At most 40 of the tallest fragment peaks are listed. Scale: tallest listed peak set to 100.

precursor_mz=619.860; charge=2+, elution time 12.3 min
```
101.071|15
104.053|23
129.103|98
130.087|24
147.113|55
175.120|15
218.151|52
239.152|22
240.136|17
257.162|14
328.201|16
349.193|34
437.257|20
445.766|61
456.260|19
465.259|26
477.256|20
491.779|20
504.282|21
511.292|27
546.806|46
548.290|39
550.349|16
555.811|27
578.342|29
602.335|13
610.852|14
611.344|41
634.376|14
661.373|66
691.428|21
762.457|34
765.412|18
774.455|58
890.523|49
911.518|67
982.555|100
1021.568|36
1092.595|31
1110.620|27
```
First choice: KQAHILAQMAK
Conf.: 0.99
Modified residues: none | Molecular formula: C54H95N17O14S | Bonds covered: 10 of 10 | From protein: Rubredoxin-like domain-containing protein (SAMN02745219_03240, A0A1M6LTJ8) | Protein positions: 87-97 | Neutral mass: 1237.705 Da | Stretches of unproven order: none
Matched peaks: 101.071 is immonium Q; 104.053 is immonium M; 129.103 is y1-H2O; 130.087 is y1-NH3; 147.113 is y1; 218.151 is y2; 239.152 is b2-H2O; 240.136 is b2-NH3; 257.162 is b2; 328.201 is b3; 349.193 is y3; 437.257 is b8-NH3++; 445.766 is b8++; 456.260 is y8++; 465.259 is b4; 477.256 is y4; 491.779 is y9++; 511.292 is b9++; 546.806 is b10++; 548.290 is y5; 550.349 is a5; 555.811 is y10++; 578.342 is b5; 610.852 is precursor-H2O++; 611.344 is precursor-NH3++; 661.373 is y6; 691.428 is b6; 762.457 is b7; 774.455 is y7; 890.523 is b8; 911.518 is y8; 982.555 is y9; 1021.568 is b9; 1092.595 is b10; 1110.620 is y10

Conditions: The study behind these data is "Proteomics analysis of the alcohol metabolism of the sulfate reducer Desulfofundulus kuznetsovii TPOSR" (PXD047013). The sample was taken from Desulfofundulus sp. TPOSR. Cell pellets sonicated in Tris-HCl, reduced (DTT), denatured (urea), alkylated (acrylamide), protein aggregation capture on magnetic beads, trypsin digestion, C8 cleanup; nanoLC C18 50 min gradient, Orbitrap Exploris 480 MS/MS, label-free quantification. Sample conditions: strain: TPOSR (DSM 110707); genome: GCF_011393055.1; material: cells; treatment: lactate (20 mM) as electron donor; time: mid-exponential phase. Digestion enzyme: trypsin. MS2 spectra: HCD, acquired on Orbitrap Exploris 480.